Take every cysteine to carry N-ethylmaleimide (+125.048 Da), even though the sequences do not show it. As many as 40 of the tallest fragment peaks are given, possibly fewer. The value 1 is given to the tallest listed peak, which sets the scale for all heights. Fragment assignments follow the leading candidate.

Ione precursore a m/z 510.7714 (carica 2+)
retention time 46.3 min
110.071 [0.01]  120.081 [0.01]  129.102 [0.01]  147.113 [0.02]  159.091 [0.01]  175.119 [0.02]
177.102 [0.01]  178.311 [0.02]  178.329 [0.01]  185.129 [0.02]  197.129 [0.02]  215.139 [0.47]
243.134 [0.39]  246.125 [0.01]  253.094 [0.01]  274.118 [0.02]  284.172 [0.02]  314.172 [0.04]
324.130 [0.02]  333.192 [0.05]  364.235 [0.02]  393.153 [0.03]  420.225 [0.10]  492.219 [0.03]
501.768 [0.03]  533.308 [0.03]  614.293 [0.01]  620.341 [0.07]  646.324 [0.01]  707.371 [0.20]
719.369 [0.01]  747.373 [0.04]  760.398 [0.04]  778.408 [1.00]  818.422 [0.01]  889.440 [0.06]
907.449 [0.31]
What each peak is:
147.11 → y1 +K
333.19 → y2 +W
420.23 → y3 +S
533.31 → y4 +I
620.34 → y5 +S
707.37 → y6 +S
778.41 → y7 +A
907.45 → y8 +E
243.13 → b2 +LE
314.17 → b3 +A
129.10 → y1-H2O
760.40 → y7-H2O
889.44 → y8-H2O
215.14 → a2
501.77 → precursor-H2O++
246.13 → int(SW-CO)
274.12 → int(SW)
159.09 → Imm-W
Best match: LEASSISWK (99%)
Formula: C46H73N11O15; Monoisotopic mass: 1019.5288 Da; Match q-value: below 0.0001; Stretches of unproven order: none

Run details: The study covers Yarrowia lipolytica and Rhodotorula toruloides. Sample conditions: strain: IFO0880; material: cells; method: label-free data-dependent acquisition, Orbitrap Fusion Lumos. Peptides were produced with trypsin as the protease. Fragmentation | HCD.